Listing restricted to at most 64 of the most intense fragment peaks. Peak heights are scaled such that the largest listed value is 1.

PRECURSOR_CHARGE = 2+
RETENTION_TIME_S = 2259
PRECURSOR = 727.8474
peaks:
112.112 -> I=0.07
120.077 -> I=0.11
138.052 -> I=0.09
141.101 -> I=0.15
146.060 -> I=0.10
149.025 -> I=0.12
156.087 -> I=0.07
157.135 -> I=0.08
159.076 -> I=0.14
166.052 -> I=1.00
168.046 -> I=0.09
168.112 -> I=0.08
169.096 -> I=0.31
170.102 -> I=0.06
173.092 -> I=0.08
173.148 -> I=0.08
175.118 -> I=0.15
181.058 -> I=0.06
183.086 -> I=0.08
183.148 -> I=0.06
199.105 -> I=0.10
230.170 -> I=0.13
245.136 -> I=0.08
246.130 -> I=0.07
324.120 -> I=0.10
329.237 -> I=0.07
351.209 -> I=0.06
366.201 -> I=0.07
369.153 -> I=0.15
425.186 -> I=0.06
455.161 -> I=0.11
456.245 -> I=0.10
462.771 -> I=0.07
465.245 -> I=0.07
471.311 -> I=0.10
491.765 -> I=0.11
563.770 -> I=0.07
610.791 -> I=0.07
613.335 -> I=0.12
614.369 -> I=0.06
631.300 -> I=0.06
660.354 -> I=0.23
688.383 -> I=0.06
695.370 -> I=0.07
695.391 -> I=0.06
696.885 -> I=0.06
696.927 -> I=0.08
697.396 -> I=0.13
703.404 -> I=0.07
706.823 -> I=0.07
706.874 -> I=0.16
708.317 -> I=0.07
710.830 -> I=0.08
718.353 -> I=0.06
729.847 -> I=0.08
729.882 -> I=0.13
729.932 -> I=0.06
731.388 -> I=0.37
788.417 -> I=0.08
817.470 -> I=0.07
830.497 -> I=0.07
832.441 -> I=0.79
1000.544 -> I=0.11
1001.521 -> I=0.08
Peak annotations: 166.05 -> y1 +M(ox); 324.12 -> y3 +SA; 455.16 -> y4 +M; 660.35 -> b4; 731.39 -> b5 +A; 832.44 -> b6 +T; 1000.54 -> b8 +PA; 173.09 -> y2-CH4SO; 230.17 -> intact tag
Interpretation: (tmt)-DAIMATPAMSAM(ox), probability 99%
Chemical formula: C57[13C]4H104N13[15N]O20S3
Calculated mass: 1453.6818 Da
Intensity explained: 37%
Cleavages seen: 6 of 11
Specificity: one end was not made by the enzyme
Residues the ladder does not order: D1-M4, P7-A8, S10-A11

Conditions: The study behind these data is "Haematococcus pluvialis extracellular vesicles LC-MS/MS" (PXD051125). Experimental condition: organism: Haematococcus pluvialis; material: extracellular vesicles from culture medium; treatment: high light (350 µmol/m2/s) and sodium acetate (45 mM) stress; extract: exosome protein extraction kit, tryptic peptides; method: TMT labelling, HPLC fractionation, LC-MS/MS. The digestion used trypsin.